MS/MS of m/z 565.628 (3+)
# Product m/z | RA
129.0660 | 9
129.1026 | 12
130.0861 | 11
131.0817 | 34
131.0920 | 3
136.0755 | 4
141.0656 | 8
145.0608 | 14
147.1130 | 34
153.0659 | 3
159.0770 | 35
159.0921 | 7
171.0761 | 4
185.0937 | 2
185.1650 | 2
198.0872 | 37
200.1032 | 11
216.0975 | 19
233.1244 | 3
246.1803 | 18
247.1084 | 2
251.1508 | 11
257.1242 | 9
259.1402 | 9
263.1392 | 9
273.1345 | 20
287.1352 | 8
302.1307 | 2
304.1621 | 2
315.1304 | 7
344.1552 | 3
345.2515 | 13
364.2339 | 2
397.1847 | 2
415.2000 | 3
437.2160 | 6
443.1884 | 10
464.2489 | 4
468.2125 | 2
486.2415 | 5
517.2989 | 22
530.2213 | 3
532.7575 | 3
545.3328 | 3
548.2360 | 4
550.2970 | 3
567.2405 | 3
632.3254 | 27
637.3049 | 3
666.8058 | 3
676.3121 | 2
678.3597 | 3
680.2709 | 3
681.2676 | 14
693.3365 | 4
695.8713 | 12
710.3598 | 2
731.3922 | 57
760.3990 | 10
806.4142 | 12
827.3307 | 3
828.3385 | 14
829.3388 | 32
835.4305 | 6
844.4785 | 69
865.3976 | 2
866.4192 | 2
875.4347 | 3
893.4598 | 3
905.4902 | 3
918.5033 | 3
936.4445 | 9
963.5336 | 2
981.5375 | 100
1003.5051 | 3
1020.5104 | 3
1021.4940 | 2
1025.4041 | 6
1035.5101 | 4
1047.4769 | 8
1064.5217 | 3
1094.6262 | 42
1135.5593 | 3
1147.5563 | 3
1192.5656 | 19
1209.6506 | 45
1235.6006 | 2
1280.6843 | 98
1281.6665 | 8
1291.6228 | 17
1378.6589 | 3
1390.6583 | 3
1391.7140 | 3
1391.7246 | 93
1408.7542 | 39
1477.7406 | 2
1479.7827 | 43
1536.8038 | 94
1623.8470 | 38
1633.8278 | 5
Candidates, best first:
#1 ASGAQADIHLVDGDVVK (prob. 0.99)
Chemical formula: C72H119N21O26
Theoretical neutral mass: 1693.8635 Da
Share of listed intensity explained: 71%
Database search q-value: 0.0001
Protein match: Persulfide dioxygenase ETHE1, mitochondrial (LOC113495810, A0A7E5VQF9)
Annotation: 147.1130 y(1), 246.1803 y(2), 345.2515 y(3), 517.2989 y(5), 632.3254 y(6), 731.3922 y(7), 844.4785 y(8), 981.5375 y(9), 1094.6262 y(10), 1209.6506 y(11), 1280.6843 y(12), 1408.7542 y(13), 1479.7827 y(14), 1536.8038 y(15), 1623.8470 y(16), 159.0770 b(2), 216.0975 b(3), 287.1352 b(4), 415.2000 b(5), 1235.6006 b(13), 129.1026 y(1)-H2O, 130.0861 y(1)-NH3, 963.5336 y(9)-H2O, 1391.7140 y(13)-NH3, 695.8713 y(13)-H2O++, 760.3990 y(15)-NH3++, 141.0656 b(2)-H2O, 198.0872 b(3)-H2O, 397.1847 b(5)-H2O, 666.8058 b(14)-H2O++, 131.0817 a(2), 259.1402 a(4), 129.0660 internal-GA, 145.0608 internal-SG, 200.1032 internal-AQ, 251.1508 internal-IH, 257.1242 internal-GAQ, 315.1304 internal-QAD, 344.1552 internal-SGAQ, 364.2339 internal-IHL, 437.2160 internal-ADIH

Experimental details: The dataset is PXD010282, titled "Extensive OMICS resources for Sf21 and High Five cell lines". The study covers Spodoptera frugiperda and Trichoplusia ni. The protease used was trypsin. These are deconvoluted peaks, so an ion of higher charge, the precursor included, can appear at its 1+ m/z.